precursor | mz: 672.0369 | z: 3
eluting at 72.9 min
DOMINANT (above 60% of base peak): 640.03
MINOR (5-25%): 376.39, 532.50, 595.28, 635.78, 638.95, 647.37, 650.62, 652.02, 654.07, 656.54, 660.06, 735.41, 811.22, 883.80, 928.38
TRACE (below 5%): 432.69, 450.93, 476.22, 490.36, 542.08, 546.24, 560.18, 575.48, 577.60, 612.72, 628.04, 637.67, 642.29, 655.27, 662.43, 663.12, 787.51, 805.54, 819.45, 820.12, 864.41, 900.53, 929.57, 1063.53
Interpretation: [+229.1629]-VSLEEIYSGC[+57.0215]TK[+42.0106]K[+229.1629] - very strong
Mods: a TMT 6/10/11-plex tag on the N-terminus, carbamidomethylation on C10, acetylation on K12 and a TMT 6/10/11-plex tag on K13
Chemical formula: C83[13C]8H150N18[15N]2O28S
Calculated monoisotopic mass: 2013.0858 Da
Precursor error: +1.5 ppm
Annotation: 376.39 = y1; 532.50 = b7²⁺; 647.37 = y3; 546.24 = y2; 476.22 = y6²⁺; 900.53 = b6; 450.93 = b6²⁺; 820.12 = b12²⁺; 787.51 = b5; 1063.53 = b7; 864.41 = y5

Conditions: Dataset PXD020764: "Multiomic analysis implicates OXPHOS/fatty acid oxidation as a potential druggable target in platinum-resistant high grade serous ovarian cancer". The sample was obtained from Homo sapiens. Recorded for this sample: material: cells; health: high grade serous ovarian cancer; extract: acetyl-lysine peptide enrichment (acetylome); multiplexed conditions: cell line pairs (platinum-sensitive and resistant), carboplatin 8 h, 24 h or vehicle, plus bridge channel. Enzyme used for proteolysis: trypsin. Peptides were fragmented with CID and the spectra were recorded on Orbitrap Fusion. Fragment masses are of low resolution, good to about 0.5 m/z.